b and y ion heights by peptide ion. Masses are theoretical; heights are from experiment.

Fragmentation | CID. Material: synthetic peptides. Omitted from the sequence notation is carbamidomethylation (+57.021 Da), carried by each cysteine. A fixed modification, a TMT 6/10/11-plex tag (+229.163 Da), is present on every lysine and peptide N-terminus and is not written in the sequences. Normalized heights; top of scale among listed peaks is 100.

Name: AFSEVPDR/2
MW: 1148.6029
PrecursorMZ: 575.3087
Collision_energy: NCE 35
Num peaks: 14
175.1190 18 y1
290.1459 1 y2
301.2073 11 b1
351.6745 1 y6 2+
387.1987 9 y3
448.2757 9 b2
486.2671 78 y4
535.3077 9 b3
615.3097 3 y5
664.3503 100 b4
702.3417 10 y6
763.4188 57 b5
849.4101 19 y7
975.4985 61 b7

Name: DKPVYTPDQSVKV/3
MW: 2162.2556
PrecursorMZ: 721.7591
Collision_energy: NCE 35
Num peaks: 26
345.1971 32 b1
351.7312 11 b2 2+
400.2575 5 b3 2+
449.7917 16 b4 2+
475.3441 26 y2
501.2951 16 y7 2+
531.3234 47 b5 2+
551.8189 11 y8 2+
574.4125 26 y3
581.8472 74 b6 2+
630.3737 5 b7 2+
661.4446 26 y4
682.8848 53 y10 2+
687.8871 100 b8 2+
702.4550 5 b2
751.9164 11 b9 2+
789.5032 32 y5
795.4324 21 b10 2+
844.9666 11 b11 2+
898.5762 11 b4
904.5301 16 y6
910.0401 42 y12 2+
1001.5829 58 y7
1061.6395 5 b5
1102.6306 11 y8
1162.6873 11 b6

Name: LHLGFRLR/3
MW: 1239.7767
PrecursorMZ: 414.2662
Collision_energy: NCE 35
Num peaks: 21
175.1190 24 y1
222.6557 2 y3 2+
240.6602 29 b2 2+
288.2030 10 y2
296.1899 6 y4 2+
297.2023 15 b3 2+
324.7007 10 y5 2+
325.7130 23 b4 2+
343.2543 25 b1
381.2427 28 y6 2+
399.2472 15 b5 2+
444.3041 3 y3
449.7721 23 y7 2+
477.2978 71 b6 2+
480.3132 100 b2
533.8398 43 b7 2+
591.3726 9 y4
593.3973 5 b3
648.3940 13 y5
650.4187 4 b4
761.4781 3 y6

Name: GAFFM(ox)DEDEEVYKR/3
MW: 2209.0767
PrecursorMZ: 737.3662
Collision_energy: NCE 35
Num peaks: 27
287.1917 2 b1
348.2237 2 y3 2+
358.2288 5 b2
397.7579 22 y4 2+
462.2792 17 y5 2+
505.2972 10 b3
526.8005 100 y6 2+
532.3768 1 y2
584.3140 28 y7 2+
648.8353 70 y8 2+
652.3656 11 b4
695.4402 6 y3
706.3488 14 y9 2+
779.8665 9 y10 2+
794.5086 3 y4
799.4010 5 b5
853.4007 5 y11 2+
914.4280 19 b6
923.5512 2 y5
926.9349 3 y12 2+
962.4534 2 y13 2+
1018.4898 24 b13 2+
1043.4706 7 b7
1158.4974 19 b8
1287.5400 4 b9
1296.6633 1 y8
1416.5826 4 b10

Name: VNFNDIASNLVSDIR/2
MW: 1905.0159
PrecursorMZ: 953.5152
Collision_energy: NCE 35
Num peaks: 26
288.2030 35 y2
329.2386 8 b1
443.2816 10 b2
490.2620 4 y4
589.3304 3 y5
590.3500 7 b3
702.4145 4 y6
704.3929 9 b4
816.4574 5 y7
819.4199 100 b5
903.4894 12 y8
932.5039 19 b6
974.5266 17 y9
1003.5410 16 b7
1087.6106 73 y10
1090.5730 7 b8
1202.6376 9 y11
1204.6160 10 b9
1316.6804 10 y12
1317.7001 18 b10
1416.7684 13 b11
1463.7489 8 y13
1503.8004 3 b12
1577.7919 19 y14
1618.8274 65 b13
1731.9115 6 b14

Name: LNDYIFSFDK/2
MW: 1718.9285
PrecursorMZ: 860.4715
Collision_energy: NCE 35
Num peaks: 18
343.2543 9 b1
376.2757 55 y1
457.2972 9 b2
491.3027 7 y2
572.3242 100 b3
638.3711 9 y3
725.4031 21 y4
735.3875 27 b4
848.4716 17 b5
872.4716 26 y5
985.5556 15 y6
995.5400 17 b6
1082.5720 6 b7
1148.6189 72 y7
1229.6404 3 b8
1263.6459 6 y8
1344.6674 47 b9
1377.6888 14 y9

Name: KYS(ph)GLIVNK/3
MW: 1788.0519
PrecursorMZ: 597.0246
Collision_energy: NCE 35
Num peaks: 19
294.2177 6 b1 2+
295.1972 1 y3 2+
375.7494 9 b2 2+
376.2757 17 y1
459.2485 4 b3 2+
487.7593 7 b4 2+
490.3187 47 y2
544.3013 100 b5 2+
587.4281 12 b1
589.3871 54 y3
600.8433 23 b6 2+
601.8228 11 y8 2+
650.3776 41 b7 2+
702.4711 63 y4
707.3990 10 b8 2+
750.4915 2 b2
815.5552 18 y5
872.5767 34 y6
1039.5751 2 y7

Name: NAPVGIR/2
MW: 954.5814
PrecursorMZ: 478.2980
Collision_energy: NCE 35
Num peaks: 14
175.1190 42 y1
271.1765 6 y5 2+
288.2030 3 y2
306.6950 3 y6 2+
344.2131 38 b1
345.2245 12 y3
415.2502 57 b2
444.2929 2 y4
512.3030 10 b3
541.3456 41 y5
611.3714 54 b4
612.3828 53 y6
668.3929 100 b5
781.4769 54 b6

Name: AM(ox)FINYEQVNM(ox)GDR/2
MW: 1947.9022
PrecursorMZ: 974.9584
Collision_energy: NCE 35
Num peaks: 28
301.2073 22 b1
347.1674 7 y3
448.2427 19 b2
494.2028 8 y4
564.2429 2 y9 2+
595.3112 40 b3
608.2457 38 y5
677.8065 1 y11 2+
707.3141 26 y6
708.3952 63 b4
751.3406 2 y12 2+
822.4381 45 b5
824.8583 3 y13 2+
835.3727 74 y7
964.4153 9 y8
985.5015 25 b6
1114.5441 86 b7
1127.4786 45 y9
1241.5215 85 y10
1242.6027 74 b8
1341.6710 62 b9
1354.6056 34 y11
1455.7140 22 b10
1501.6740 31 y12
1602.7494 8 b11
1648.7094 23 y13
1659.7709 2 b12
1774.7977 100 b13

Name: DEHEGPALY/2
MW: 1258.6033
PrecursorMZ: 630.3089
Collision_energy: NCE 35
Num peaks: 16
295.1652 2 y2
345.1971 5 b1
370.6743 2 b4 2+
399.1850 7 b5 2+
447.7114 13 b6 2+
463.2551 4 y4
474.2397 6 b2
483.2299 100 b7 2+
520.2766 3 y5
539.7720 72 b8 2+
611.2986 13 b3
649.3192 2 y6
740.3412 12 b4
797.3627 11 b5
915.4207 2 y8
965.4526 2 b7